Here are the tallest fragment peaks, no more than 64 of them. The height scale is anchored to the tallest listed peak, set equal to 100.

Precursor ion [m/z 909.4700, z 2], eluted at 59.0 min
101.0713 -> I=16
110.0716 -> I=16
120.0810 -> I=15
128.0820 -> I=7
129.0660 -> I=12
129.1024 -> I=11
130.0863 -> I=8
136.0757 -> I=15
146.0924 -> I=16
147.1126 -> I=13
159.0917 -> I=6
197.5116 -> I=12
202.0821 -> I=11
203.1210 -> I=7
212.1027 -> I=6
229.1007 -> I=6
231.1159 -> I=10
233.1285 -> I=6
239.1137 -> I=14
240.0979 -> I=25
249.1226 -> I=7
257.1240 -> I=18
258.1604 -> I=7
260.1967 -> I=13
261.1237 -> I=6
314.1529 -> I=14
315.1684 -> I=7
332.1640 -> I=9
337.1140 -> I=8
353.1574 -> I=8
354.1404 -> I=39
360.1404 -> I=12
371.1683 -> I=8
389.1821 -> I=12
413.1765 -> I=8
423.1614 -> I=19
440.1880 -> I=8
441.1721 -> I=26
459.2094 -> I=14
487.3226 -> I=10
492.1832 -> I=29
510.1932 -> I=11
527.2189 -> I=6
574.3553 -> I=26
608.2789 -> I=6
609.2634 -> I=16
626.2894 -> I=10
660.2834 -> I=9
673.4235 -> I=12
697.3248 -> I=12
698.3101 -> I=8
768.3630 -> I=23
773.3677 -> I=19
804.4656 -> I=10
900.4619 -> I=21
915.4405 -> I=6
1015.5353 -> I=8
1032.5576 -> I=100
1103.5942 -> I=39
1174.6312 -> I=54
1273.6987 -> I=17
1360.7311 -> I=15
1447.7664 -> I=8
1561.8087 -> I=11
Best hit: QQNSSVAAPMMVSNILK
Certainty: 99%
Calculated mass: 1816.9175 Da
Matched intensity: 70%
From protein: Mediator of RNA polymerase II transcription subunit 14 (MED14, O60244)
Protein positions: 1404-1420
Neutral mass: 1816.925 Da
Residues whose order the peaks leave open: P9-M10, N14-I15
Ion assignments:
101.0713: a1
129.1024: y1-H2O
130.0863: y1-NH3
147.1126: y1
202.0821: internal NS
203.1210: internal MV-CO
229.1007: internal PM
231.1159: internal MV
239.1137: b2-H2O
240.0979: b2-NH3
257.1240: b2
260.1967: y2
315.1684: internal SNI
353.1574: b3-H2O
354.1404: b3-NH3
360.1404: internal PMM
371.1683: b3
440.1880: b4-H2O
441.1721: b4-NH3
459.2094: internal PMMV
487.3226: y4
527.2189: b5-H2O
574.3553: y5
626.2894: b6-H2O
660.2834: internal PMMVSN
673.4235: y6
697.3248: b7-H2O
698.3101: b7-NH3
768.3630: b8-H2O
804.4656: y7
900.4619: precursor-H2O^2
1015.5353: y9-NH3
1032.5576: y9
1103.5942: y10
1174.6312: y11
1273.6987: y12
1360.7311: y13
1447.7664: y14
1561.8087: y15

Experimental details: organism=Homo sapiens. For digestion, trypsin was used. Acquired with HCD fragmentation.